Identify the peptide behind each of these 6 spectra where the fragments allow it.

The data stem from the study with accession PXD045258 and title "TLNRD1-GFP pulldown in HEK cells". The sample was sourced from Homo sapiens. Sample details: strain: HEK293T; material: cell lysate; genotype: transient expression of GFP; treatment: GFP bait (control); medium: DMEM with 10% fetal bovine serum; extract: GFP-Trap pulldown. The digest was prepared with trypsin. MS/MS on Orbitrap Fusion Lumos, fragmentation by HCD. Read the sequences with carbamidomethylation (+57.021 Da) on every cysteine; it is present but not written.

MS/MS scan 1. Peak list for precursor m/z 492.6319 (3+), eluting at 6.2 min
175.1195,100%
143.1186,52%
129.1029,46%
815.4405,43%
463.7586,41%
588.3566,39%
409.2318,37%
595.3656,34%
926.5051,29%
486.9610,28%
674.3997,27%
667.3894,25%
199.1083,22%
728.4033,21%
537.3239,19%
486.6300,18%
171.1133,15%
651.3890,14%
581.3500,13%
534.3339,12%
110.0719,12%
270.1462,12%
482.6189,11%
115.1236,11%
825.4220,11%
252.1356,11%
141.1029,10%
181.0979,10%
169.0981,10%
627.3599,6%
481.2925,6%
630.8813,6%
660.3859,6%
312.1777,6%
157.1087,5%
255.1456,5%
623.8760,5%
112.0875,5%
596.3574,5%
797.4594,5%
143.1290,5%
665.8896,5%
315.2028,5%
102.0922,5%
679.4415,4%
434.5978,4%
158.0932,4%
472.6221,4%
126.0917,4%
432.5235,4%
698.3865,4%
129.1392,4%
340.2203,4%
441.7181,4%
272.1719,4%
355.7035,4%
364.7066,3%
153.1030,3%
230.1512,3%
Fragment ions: 175.1195 (y1), 409.2318 (y3), 595.3656 (y11^2+), 486.9610 (prec-NH3^3+), 674.3997 (y13^2+), 199.1083 (b2-NH3), 537.3239 (y4), 486.6300 (prec-H2O^3+), 651.3890 (b13^2+), 534.3339 (b11^2+), 110.0719 (imm H), 270.1462 (b3-NH3), 141.1029 (int AP-CO), 169.0981 (int AP), 630.8813 (y12^2+), 312.1777 (y2), 157.1087 (y1-H2O), 112.0875 (imm R-NH3), 665.8896 (y13-NH3^2+), 158.0932 (y1-NH3)
Sequences that fit:
  KSAPATGGVK(me3)KPHR | 0.80
Observed mass: 1474.874 Da

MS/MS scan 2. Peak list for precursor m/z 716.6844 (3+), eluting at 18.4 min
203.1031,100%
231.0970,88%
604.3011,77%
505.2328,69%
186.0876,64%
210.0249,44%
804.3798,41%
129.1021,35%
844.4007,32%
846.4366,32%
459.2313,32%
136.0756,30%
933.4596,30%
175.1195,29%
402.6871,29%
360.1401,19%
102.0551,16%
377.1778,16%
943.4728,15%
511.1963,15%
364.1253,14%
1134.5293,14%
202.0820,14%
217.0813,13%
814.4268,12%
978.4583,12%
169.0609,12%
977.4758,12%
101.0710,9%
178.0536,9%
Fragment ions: 203.1031 (a2), 231.0970 (b2), 604.3011 (y5), 505.2328 (y4), 844.4007 (b7), 846.4366 (y7), 933.4596 (y8), 175.1195 (y1), 360.1401 (b3), 102.0551 (imm E), 377.1778 (y3), 943.4728 (b8), 1134.5293 (y10), 202.0820 (int SN), 217.0813 (int SE), 978.4583 (b18-H2O^2+), 101.0710 (imm Q)
Sequences that fit:
  TEELNKEVASNSELVQS(fo)SR | 0.45
  TEELNKEVASNSELVQSS(fo)R | 0.45
The peaks do not settle the modification site.
Observed mass: 2147.031 Da

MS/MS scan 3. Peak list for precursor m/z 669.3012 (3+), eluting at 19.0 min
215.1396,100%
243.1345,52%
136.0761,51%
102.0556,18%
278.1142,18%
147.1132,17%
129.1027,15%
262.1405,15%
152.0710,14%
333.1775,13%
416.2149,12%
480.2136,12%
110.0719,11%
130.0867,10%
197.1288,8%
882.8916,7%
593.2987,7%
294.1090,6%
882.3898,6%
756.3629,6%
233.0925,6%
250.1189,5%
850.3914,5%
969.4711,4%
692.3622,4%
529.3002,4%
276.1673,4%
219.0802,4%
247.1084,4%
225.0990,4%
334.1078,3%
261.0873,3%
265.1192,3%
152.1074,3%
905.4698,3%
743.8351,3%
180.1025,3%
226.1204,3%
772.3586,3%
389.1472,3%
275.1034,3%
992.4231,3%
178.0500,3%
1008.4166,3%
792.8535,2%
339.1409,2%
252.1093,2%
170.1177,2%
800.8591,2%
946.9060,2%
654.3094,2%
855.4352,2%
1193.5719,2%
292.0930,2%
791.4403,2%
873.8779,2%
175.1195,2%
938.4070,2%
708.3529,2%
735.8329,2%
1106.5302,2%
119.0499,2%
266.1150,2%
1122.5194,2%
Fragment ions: nothing assigned
Sequences that fit: unidentified
Observed mass: 2004.882 Da

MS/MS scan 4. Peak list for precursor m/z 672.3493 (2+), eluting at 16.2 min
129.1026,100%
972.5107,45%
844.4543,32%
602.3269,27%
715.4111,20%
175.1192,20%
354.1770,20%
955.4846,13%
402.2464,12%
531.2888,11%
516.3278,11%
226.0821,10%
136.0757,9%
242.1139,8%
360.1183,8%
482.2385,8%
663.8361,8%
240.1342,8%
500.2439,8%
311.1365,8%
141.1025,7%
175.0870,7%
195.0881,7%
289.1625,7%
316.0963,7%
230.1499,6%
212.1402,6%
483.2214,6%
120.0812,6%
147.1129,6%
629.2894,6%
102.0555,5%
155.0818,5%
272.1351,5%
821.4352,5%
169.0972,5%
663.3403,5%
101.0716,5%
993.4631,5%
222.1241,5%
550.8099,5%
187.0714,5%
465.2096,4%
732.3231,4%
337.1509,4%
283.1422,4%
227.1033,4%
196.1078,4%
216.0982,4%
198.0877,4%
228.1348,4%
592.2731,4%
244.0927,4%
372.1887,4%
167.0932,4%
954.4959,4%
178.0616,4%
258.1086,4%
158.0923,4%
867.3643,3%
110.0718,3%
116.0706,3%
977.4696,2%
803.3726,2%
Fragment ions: 972.5107 (y8), 844.4543 (y7), 602.3269 (y5), 715.4111 (y6), 175.1192 (y1), 354.1770 (b3-H2O), 955.4846 (y8-NH3), 402.2464 (y3), 531.2888 (y4), 226.0821 (b2-H2O), 482.2385 (b4-H2O), 663.8361 (prec-NH3^2+), 500.2439 (b4), 289.1625 (y2), 230.1499 (int TK), 212.1402 (int TK-H2O), 483.2214 (b4-NH3), 629.2894 (b5), 102.0555 (imm E), 272.1351 (y2-NH3), 663.3403 (prec-H2O^2+), 101.0716 (imm Q), 550.8099 (y9^2+), 216.0982 (a2), 228.1348 (int IN), 244.0927 (b2), 372.1887 (b3), 954.4959 (y8-H2O), 258.1086 (int QE), 158.0923 (y1-NH3)
Sequences that fit:
  (fo)-NTKQEIAEINR | 0.85
Mods: formylation on the N-terminus; Calculated mass: 1342.6841 Da; Observed mass: 1342.684 Da

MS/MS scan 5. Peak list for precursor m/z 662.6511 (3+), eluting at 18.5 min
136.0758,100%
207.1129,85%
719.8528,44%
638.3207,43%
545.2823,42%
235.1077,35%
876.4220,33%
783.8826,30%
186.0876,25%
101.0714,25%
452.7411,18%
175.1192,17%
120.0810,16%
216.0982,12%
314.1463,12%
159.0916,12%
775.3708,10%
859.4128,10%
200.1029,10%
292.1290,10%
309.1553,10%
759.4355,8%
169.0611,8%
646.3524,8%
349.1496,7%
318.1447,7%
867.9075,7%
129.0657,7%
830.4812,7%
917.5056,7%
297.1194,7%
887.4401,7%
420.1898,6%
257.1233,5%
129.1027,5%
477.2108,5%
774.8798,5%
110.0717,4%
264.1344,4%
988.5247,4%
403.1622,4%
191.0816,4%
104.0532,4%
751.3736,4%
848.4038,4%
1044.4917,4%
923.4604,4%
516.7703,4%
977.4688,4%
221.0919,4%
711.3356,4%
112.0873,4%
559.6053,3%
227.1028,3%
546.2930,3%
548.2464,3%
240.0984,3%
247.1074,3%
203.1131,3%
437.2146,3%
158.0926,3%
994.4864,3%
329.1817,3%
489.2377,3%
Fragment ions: 136.0758 (imm Y), 207.1129 (a2), 719.8528 (y12^2+), 638.3207 (y11^2+), 545.2823 (y10^2+), 235.1077 (b2), 876.4220 (y15^2+), 783.8826 (y13^2+), 186.0876 (int GQ), 101.0714 (imm Q), 452.7411 (y8^2+), 175.1192 (y1), 314.1463 (int GQQ), 159.0916 (imm W), 775.3708 (y13-NH3^2+), 292.1290 (b3), 349.1496 (int YGQ), 867.9075 (y15-NH3^2+), 887.4401 (y8-NH3), 420.1898 (b4), 257.1233 (int QQ), 477.2108 (int YGQQ), 264.1344 (a3), 403.1622 (b4-NH3), 516.7703 (y9^2+), 221.0919 (int YG), 711.3356 (y12-NH3^2+), 112.0873 (imm R-NH3), 548.2464 (b5), 158.0926 (y1-NH3)
Sequences that fit:
  AYGQQYWGQPGNR(me2)GGYR | 0.80
Observed mass: 1984.931 Da

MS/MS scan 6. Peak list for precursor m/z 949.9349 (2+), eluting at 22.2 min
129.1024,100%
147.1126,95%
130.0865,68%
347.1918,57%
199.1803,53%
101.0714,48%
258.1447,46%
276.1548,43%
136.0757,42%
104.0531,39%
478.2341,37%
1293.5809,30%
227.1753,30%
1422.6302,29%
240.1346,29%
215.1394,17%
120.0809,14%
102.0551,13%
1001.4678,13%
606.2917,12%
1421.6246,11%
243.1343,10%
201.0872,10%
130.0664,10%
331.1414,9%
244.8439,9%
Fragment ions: 129.1024 (y1-H2O), 147.1126 (y1), 130.0865 (y1-NH3), 347.1918 (y3), 199.1803 (a2), 101.0714 (imm Q), 258.1447 (y2-H2O), 276.1548 (y2), 136.0757 (imm Y), 104.0531 (imm M), 478.2341 (y4), 1293.5809 (b10), 227.1753 (b2), 102.0551 (imm E), 1001.4678 (b8), 606.2917 (y5), 1421.6246 (b11), 201.0872 (int AE), 331.1414 (int QMA)
Sequences that fit:
  ILN(deam)EMRDQYEQMAEK | 0.55
  ILNEMRDQ(deam)YEQMAEK | 0.40
The peaks do not settle the modification site.
Observed mass: 1897.855 Da